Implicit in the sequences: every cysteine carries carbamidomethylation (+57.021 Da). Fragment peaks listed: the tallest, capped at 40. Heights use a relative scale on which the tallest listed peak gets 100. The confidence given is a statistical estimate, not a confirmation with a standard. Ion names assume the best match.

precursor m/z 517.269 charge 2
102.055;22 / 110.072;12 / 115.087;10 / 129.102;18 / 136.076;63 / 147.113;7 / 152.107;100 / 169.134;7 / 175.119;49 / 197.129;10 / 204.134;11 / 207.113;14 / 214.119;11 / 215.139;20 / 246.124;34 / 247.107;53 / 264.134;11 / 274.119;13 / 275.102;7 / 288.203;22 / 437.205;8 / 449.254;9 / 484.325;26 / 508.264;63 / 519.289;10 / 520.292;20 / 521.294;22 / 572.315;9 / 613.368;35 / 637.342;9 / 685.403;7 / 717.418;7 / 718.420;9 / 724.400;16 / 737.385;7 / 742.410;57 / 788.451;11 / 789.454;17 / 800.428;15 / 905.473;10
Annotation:
136.08  imm. Y
508.26  precursor-H2O^2+
742.41  y5
175.12  y1
613.37  y4
484.33  y3
288.20  y2
102.06  imm. E
724.40  y5-H2O
274.12  b2-H2O
264.13  a2
905.47  y6
275.10  b2-NH3
Candidates, best first:
* QYEEK[Crotonyl]IR | almost certain, 99%
Molecular formula: C46H72N12O15
Calculated mass: 1032.5240 Da
Share of listed intensity explained: 46%
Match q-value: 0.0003
From protein: Glucosamine-6-phosphate deaminase (nagB, P0A760)
Residues: 120-126
Neutral mass: 1032.523 Da
Residues the ladder does not order: none

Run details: Sampled organism(s): Escherichia coli. Sample conditions: material: whole-cell protein; genotype: wild type; extract: crotonyl-lysine peptide enrichment. Proteins were proteolysed with trypsin. Instrument = Q Exactive; fragmentation = HCD.